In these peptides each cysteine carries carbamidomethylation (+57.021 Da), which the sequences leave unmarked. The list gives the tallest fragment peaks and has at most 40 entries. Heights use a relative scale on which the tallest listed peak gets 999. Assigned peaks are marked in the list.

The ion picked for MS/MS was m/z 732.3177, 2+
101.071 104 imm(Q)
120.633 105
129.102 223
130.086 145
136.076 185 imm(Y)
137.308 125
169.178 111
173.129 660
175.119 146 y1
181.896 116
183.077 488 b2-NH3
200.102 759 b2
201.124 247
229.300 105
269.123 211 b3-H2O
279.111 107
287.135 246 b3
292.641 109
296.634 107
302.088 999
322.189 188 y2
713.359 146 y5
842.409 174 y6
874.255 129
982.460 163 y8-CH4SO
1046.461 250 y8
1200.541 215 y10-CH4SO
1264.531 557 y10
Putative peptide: AQSMGM[+15.9949]EDYIFR 99%
Mods: oxidation on M6
Mass error: -0.8 ppm
Protein: Transcription termination/antitermination protein NusG (nusG, A0A3Q8CCH1)
Residues: 30-41
Taxon: Liquorilactobacillus hordei
Observed mass: 1462.621 Da

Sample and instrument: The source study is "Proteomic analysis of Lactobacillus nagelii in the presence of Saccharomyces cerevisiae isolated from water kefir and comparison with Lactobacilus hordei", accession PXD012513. Sample details: organism: Liquorilactobacillus hordei; strain: TMW 1.1822; material: whole culture cells; treatment: none (single culture); time: 10 hour; medium: water kefir medium. The protein sample was treated with trypsin for digestion. MS instrument: Q Exactive HF | fragmentation: HCD.